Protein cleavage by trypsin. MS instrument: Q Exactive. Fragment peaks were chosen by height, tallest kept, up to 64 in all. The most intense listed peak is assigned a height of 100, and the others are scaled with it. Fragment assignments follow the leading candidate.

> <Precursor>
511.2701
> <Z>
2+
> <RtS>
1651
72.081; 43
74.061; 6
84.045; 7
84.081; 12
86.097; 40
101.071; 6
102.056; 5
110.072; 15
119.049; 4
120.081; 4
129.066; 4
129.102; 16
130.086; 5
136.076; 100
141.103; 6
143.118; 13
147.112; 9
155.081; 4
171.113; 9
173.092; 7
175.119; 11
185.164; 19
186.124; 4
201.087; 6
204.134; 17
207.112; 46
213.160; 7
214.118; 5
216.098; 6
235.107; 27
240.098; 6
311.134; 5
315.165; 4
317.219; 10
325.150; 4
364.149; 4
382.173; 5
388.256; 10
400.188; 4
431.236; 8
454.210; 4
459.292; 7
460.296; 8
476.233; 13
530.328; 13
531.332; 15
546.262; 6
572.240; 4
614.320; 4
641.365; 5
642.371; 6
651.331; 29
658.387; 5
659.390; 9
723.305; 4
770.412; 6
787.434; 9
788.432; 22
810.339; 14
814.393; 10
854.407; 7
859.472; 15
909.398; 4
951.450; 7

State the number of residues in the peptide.
10 amino acid residues.

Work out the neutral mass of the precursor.
1020.526 Da, from (m/z − 1.00728) × 2.

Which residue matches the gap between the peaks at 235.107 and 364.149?
Observed difference: 129.042. Matching residue: glutamate (E). Residue mass: 129.043.

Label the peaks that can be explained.
147.112 y1; 204.134 y2; 317.219 y3; 388.256 y4; 459.292 y5; 530.328 y6; 658.387 y7; 787.434 y8; 235.107 b2; 364.149 b3; 129.102 y1-H2O; 130.086 y1-NH3; 186.124 y2-H2O; 641.365 y7-NH3; 207.112 a2; 143.118 int. LG-CO; 171.113 int. LG; 173.092 int. AE-CO; 201.087 int. AE; 214.118 int. AAA; 84.045 imm E-H2O; 84.081 imm K-NH3; 86.097 imm L/I; 101.071 imm Q; 102.056 imm E; 136.076 imm Y

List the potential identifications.
YAEQAAALGK
Conf.: 99%

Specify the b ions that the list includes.
b2 and b3.

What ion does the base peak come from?
You are looking at imm Y at m/z 136.076, which corresponds to the immonium ion of tyrosine.